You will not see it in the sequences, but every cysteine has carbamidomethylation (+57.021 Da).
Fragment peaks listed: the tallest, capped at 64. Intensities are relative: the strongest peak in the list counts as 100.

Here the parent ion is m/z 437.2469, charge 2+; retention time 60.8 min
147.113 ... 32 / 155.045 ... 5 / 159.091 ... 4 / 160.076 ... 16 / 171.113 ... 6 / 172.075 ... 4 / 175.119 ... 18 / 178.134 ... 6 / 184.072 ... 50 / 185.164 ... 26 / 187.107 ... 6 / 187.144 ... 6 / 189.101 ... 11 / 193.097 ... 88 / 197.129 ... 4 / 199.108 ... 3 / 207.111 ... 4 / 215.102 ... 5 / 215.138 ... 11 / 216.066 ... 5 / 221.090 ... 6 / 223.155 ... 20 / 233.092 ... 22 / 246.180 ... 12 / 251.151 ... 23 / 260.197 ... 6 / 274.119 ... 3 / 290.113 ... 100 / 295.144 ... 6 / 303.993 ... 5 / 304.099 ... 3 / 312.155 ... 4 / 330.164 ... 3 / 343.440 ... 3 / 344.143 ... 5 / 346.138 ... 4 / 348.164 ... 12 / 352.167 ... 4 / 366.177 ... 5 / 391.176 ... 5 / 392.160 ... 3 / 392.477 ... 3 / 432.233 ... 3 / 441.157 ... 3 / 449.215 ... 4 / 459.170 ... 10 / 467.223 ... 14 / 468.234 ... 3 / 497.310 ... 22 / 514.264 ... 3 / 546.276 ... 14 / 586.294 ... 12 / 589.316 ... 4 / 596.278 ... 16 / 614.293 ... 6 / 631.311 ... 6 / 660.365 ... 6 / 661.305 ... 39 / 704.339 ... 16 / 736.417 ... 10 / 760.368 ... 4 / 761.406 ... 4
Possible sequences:
* HLDTFLK, probability 99%
Error: +4.2 ppm
Backbone bonds with an ion: 6 of 6
Source protein: Thiopurine S-methyltransferase (TPMT, P51580)
Protein positions: 52-58
Neutral mass: 872.479 Da
Order taken from the database: none
Interpreted peaks:
y1	147.113
b2	251.151
a2	223.155
b5-H2O	596.278
b4	467.223
b3-H2O	348.164
a5	586.294
y6	736.417
b5	614.293
y2	260.197
b3	366.177
b4-H2O	449.215

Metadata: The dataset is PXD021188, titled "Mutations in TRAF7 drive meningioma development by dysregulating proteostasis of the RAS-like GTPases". Species sampled: Homo sapiens. The sample: material: primary meningeal cells; extract: tryptic digest, total proteome. Cleavage enzyme: trypsin. Run on Q Exactive HF.